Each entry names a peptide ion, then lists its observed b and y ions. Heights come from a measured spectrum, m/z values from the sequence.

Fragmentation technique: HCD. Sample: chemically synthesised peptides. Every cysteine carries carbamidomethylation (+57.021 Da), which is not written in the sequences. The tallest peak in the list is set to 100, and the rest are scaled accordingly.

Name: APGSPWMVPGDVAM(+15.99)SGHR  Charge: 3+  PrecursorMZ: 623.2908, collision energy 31
{1272.582, 3} "y12"
{1265.598, 1} "b13"
{1194.561, 3} "b12"
{1141.542, 7} "y11"
{1095.493, 24} "b11"
{1042.474, 78} "y10"
{980.466, 5} "b10"
{945.421, 16} "y9"
{850.388, 1} "y16^2+"
{826.392, 39} "b8"
{778.361, 12} "y14^2+"
{773.372, 12} "y7"
{729.834, 3} "y13^2+"
{727.323, 33} "b7"
{674.304, 43} "y6"
{636.795, 3} "y12^2+"
{603.267, 31} "y5"
{596.283, 14} "b6"
{571.275, 10} "y11^2+"
{521.740, 100} "y10^2+"
{473.214, 3} "y9^2+"
{456.231, 33} "y4"
{444.703, 3} "y8^2+"
{410.203, 2} "b5"
{387.190, 8} "y7^2+"
{369.199, 8} "y3"
{337.656, 13} "y6^2+"
{313.151, 21} "b4"
{312.178, 7} "y2"
{302.137, 6} "y5^2+"
{228.619, 1} "y4^2+"
{226.119, 7} "b3"
{175.119, 17} "y1"
{169.097, 9} "b2"

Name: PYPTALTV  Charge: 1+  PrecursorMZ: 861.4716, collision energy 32
{764.419, 16} "y7"
{744.393, 14} "b7"
{643.345, 46} "b6"
{601.356, 100} "y6"
{530.261, 47} "b5"
{459.224, 19} "b4"
{358.176, 5} "b3"
{261.123, 53} "b2"
{219.134, 18} "y2"

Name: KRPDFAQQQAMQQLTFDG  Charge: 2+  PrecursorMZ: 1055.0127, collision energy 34
{1429.700, 25} "b12"
{1301.642, 39} "b11"
{1170.601, 50} "b10"
{1099.564, 50} "b9"
{971.506, 55} "b8"
{843.447, 55} "b7"
{835.925, 23} "b14^2+"
{779.383, 75} "b13^2+"
{715.354, 89} "b12^2+"
{651.325, 59} "b11^2+"
{644.352, 30} "b5"
{585.804, 70} "b10^2+"
{552.266, 20} "y5"
{550.286, 36} "b9^2+"
{497.283, 100} "b4"
{439.182, 20} "y4"
{338.135, 34} "y3"
{285.203, 66} "b2"
{191.066, 55} "y2"

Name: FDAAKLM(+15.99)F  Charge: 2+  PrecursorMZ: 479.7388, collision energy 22
{811.402, 41} "y7"
{793.391, 13} "b7"
{696.375, 100} "y6"
{646.356, 3} "b6"
{625.338, 29} "y5"
{554.301, 12} "y4"
{426.206, 4} "y3"
{406.205, 1} "y7^2+"
{405.177, 2} "b4"
{397.199, 10} "b7^2+"
{348.691, 1} "y6^2+"
{334.140, 12} "b3"
{313.122, 3} "y2"
{263.103, 66} "b2"
{166.086, 13} "y1"